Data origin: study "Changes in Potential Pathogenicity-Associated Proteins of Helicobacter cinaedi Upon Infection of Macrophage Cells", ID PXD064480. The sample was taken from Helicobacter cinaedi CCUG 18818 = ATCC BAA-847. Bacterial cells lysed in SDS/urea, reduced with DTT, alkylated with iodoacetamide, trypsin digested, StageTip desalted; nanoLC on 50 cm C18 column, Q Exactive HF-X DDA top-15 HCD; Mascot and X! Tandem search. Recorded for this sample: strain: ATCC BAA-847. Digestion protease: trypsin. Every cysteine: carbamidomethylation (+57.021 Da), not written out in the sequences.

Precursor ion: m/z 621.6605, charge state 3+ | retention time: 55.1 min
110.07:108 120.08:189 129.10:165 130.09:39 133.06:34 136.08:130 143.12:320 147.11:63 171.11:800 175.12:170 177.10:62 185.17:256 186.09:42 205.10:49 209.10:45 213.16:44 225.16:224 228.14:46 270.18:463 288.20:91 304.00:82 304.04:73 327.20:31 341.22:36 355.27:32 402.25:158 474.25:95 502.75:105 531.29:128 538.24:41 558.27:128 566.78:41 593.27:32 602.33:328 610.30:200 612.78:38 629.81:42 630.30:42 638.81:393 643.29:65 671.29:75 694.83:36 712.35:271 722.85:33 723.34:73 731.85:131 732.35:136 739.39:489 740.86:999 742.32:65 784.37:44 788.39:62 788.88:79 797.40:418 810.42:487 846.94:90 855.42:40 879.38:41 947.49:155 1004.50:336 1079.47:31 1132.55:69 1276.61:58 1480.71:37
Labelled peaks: 110.07 (imm H), 120.08 (imm F), 143.12 (a2), 171.11 (b2), 175.12 (y1), 177.10 (int(GF-CO)), 185.17 (int(VI-CO)), 186.09 (int(QG)), 205.10 (int(GF)), 209.10 (int(HA)), 213.16 (int(VI)), 228.14 (int(NL)), 270.18 (b3), 288.20 (y2), 341.22 (int(AVIG)), 402.25 (y3), 474.25 (y8 2+), 502.75 (y9 2+), 531.29 (y4), 558.27 (y10-NH3 2+), 566.78 (y10 2+), 602.33 (y5), 610.30 (y11 2+), 629.81 (y12-H2O 2+), 630.30 (y12-NH3 2+), 638.81 (y12 2+), 712.35 (y13 2+), 722.85 (b15-NH3 2+), 731.85 (y14-H2O 2+), 732.35 (y14-NH3 2+), 739.39 (y6), 740.86 (y14 2+), 788.39 (b16 2+), 788.88 (y15-NH3 2+), 797.40 (y15 2+), 810.42 (y7), 846.94 (y16 2+), 947.49 (y8), 1004.50 (y9), 1132.55 (y10), 1276.61 (y12), 1480.71 (y14)
Potential peptides:
* VAVIGFGSQGHAHAENLR, probability 0.99
Modified residues: none
Monoisotopic mass: 1861.9547 Da
Precursor mass error: +2.7 ppm
Intensity explained: 85%
From protein: Ketol-acid reductoisomerase (NADP(+)) (ilvC, A0AAI8MPY0)
Residues: 21-38
Taxon: Helicobacter cinaedi
Residues whose order the peaks leave open: V1-A2